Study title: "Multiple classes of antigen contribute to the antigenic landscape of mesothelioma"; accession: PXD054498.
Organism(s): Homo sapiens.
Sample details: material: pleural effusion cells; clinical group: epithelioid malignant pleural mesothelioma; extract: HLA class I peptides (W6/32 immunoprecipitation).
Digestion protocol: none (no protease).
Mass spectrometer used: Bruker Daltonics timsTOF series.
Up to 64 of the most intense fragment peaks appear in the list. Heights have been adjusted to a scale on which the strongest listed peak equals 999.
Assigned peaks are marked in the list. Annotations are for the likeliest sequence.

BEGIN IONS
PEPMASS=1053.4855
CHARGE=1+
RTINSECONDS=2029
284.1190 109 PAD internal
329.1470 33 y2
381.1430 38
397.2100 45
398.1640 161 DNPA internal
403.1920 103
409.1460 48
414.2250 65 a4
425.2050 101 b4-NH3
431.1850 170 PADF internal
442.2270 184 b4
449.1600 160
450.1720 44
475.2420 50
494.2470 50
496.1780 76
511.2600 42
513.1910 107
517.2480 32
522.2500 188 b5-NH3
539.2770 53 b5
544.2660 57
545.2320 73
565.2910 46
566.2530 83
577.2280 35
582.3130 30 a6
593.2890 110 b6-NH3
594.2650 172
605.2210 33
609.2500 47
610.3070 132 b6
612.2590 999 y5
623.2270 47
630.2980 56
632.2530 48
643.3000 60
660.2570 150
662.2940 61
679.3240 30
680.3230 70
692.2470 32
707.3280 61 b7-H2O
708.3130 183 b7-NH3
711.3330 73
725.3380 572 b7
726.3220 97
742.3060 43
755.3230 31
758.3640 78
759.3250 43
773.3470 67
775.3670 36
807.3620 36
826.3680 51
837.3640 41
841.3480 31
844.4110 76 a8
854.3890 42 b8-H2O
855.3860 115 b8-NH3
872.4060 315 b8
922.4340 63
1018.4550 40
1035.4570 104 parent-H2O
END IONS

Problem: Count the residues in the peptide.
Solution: The peptide is 9 residues long.

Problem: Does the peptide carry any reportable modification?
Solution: None to report.

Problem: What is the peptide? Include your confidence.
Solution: IVDNPADFY [confident, 99%]

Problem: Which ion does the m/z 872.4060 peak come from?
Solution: The peak at m/z 872.4060 belongs to b8, i.e. the first 8 residues (IVDNPADF), charge 1+.

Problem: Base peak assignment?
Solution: The ion at m/z 612.2590 is y5, corresponding to the last 5 residues (PADFY), charge 1+.

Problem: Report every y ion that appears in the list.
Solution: y2 and y5.

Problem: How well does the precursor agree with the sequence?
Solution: Taking 1053.4888 as the calculated m/z, the error equals -3.1 ppm.